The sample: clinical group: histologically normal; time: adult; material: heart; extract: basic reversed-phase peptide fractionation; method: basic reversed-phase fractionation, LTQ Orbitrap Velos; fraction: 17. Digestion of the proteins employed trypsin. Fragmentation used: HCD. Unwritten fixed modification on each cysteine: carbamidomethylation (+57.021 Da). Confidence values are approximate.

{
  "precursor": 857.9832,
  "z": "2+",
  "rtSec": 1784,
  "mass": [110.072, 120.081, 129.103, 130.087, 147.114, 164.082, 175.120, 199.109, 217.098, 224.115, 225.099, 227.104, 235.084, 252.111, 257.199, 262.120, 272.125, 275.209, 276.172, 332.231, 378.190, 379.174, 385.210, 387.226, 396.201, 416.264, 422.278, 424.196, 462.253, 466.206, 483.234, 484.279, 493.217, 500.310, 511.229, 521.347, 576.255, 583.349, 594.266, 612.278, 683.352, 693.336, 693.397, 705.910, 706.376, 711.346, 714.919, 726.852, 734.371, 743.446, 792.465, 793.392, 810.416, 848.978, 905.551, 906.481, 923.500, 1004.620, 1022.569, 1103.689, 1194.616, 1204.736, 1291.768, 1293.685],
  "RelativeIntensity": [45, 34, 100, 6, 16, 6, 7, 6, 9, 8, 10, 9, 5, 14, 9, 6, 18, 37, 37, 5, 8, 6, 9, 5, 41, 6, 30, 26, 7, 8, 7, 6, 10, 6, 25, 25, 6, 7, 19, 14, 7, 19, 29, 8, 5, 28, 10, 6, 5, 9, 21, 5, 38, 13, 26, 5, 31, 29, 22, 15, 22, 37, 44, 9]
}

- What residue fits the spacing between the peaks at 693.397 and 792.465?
  Gap: 99.068 | Match: valine (V) | Residue mass: 99.068

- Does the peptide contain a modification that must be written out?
  No, there is none to report.

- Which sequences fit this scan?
  ATNHSTVVLVGDVFKK (near certain)

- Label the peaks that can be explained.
  m/z 129.103: y1-H2O
m/z 110.072: Imm-H
m/z 1291.768: y12
m/z 396.201: a4
m/z 810.416: b8
m/z 276.172: int(FK)
m/z 275.209: y2
m/z 1204.736: y11
m/z 120.081: Imm-F
m/z 923.500: b9
m/z 422.278: y3
m/z 693.397: y6
m/z 1004.620: y9
m/z 711.346: b7
m/z 424.196: b4
m/z 905.551: y8
m/z 521.347: y4
m/z 511.229: b5
m/z 1194.616: b12
m/z 1022.569: b10
m/z 792.465: y7
m/z 693.336: b7-H2O
m/z 594.266: b6-H2O
m/z 272.125: int(VGD)
m/z 147.114: y1
m/z 1103.689: y10
m/z 612.278: b6
m/z 252.111: int(NH)
m/z 848.978: parent-H2O++
m/z 493.217: b5-H2O
m/z 225.099: int(HS)
m/z 714.919: y13++
m/z 385.210: int(LVGD)
m/z 1293.685: b13
m/z 257.199: y2-H2O
m/z 224.115: int(NH-CO)
m/z 705.910: y13-H2O++
m/z 483.234: a5
m/z 683.352: a7
m/z 462.253: b9++
m/z 130.087: y1-NH3
m/z 387.226: int(STVV)
m/z 793.392: b8-NH3